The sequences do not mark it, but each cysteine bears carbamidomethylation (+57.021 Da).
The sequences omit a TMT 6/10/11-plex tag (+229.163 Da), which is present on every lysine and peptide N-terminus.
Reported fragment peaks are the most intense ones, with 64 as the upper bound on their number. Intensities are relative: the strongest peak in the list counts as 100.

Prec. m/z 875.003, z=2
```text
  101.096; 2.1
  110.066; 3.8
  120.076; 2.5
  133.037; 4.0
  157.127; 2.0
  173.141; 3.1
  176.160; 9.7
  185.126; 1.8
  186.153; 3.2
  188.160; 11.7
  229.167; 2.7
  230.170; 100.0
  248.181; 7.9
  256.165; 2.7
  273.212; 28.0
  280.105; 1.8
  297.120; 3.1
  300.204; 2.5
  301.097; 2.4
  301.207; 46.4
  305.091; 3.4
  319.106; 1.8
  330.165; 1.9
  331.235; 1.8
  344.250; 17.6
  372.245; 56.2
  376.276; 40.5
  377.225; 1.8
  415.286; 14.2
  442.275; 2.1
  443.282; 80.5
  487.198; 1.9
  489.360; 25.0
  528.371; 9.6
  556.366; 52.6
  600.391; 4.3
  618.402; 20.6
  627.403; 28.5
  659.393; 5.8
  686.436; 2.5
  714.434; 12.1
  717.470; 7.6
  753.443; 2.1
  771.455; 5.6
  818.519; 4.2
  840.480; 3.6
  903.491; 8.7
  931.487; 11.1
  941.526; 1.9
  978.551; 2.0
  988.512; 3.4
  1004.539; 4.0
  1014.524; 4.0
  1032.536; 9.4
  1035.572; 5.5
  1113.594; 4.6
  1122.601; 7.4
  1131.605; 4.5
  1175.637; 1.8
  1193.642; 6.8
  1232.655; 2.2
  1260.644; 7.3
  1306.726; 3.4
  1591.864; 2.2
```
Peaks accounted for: y1+ = 376.276; y2+ = 489.360; y3+ = 618.402; y4+ = 717.470; y5+ = 818.519; y6+ = 978.551; y7+ = 1035.572; y8+ = 1122.601; y9+ = 1193.642; y10+ = 1306.726; b1+ = 301.207; b2+ = 372.245; b3+ = 443.282; b4+ = 556.366; b5+ = 627.403; b6+ = 714.434; b7+ = 771.455; b8+ = 931.487; b9+ = 1032.536; b10+ = 1131.605; b11+ = 1260.644; y3-H2O+ = 600.391; y9-H2O+ = 1175.637; b7-H2O+ = 753.443; b9-H2O+ = 1014.524; b10-H2O+ = 1113.594; a1+ = 273.212; a2+ = 344.250; a3+ = 415.286; a4+ = 528.371; a6+ = 686.436; a8+ = 903.491; a9+ = 1004.539; a11+ = 1232.655; int AL = 185.126; int AAL = 256.165; int GCT-H2O = 301.097; int SGC = 305.091; int GCT = 319.106; int TVE = 330.165; tag ion = 230.170
Best hit: AAALASGCTVEIK
How sure: 99%
Other candidates: none
Formula: C70[13C]8H135N17[15N]2O23S; Calculated mass: 1747.9908 Da; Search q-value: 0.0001; Taxon: Homo sapiens; Measured neutral mass: 1747.991 Da; Residues whose order the peaks leave open: none

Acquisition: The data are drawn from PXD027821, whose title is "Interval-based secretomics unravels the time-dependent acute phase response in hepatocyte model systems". The analysed material came from Homo sapiens. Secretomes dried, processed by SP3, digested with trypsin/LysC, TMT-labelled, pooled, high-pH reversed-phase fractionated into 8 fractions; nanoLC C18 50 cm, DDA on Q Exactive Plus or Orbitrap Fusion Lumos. The sample: material: secretome (cell culture supernatant). Enzyme: trypsin.